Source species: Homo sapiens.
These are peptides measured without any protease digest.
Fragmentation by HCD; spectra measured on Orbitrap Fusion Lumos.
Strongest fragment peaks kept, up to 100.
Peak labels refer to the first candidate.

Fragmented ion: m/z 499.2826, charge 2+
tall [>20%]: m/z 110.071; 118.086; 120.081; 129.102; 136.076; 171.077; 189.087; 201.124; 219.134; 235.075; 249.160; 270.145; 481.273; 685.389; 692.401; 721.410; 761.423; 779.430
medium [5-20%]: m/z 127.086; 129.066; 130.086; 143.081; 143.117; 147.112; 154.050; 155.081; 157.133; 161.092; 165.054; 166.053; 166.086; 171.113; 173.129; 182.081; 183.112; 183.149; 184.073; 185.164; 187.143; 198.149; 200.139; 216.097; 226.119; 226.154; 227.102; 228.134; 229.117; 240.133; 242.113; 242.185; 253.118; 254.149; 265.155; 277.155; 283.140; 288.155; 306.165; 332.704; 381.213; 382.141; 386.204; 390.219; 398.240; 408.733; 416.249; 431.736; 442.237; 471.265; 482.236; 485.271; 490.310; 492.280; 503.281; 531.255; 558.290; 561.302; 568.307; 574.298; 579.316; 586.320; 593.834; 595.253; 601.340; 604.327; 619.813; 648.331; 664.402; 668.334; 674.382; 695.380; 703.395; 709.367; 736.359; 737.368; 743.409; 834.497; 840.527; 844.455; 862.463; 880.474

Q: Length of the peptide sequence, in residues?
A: Residues: 9.

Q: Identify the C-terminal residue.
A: Valine, i.e. V.

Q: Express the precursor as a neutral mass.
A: 996.551 Da, i.e. (m/z − 1.00728) × 2.

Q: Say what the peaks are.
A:
ion	m/z
y1	118.086
y2	219.134
y3	306.165
y7	721.410
y8	834.497
b2	277.155
b4	492.280
b5	579.316
b6	692.401
b7	779.430
b7^2	390.219
b8	880.474
y2-H2O	201.124
y3-H2O	288.155
y7-H2O	703.395
b5-H2O	561.302
b6-H2O	674.382
b7-H2O	761.423
b7-H2O^2	381.213
b8-H2O	862.463
b8-H2O^2	431.736
a2	249.160
a6	664.402
internal-LKSS	416.249
Imm-Y	136.076

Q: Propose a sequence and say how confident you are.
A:
- YLKSSISTV, 99%

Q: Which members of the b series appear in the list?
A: b2, b4, b5, b6, b7 and b8.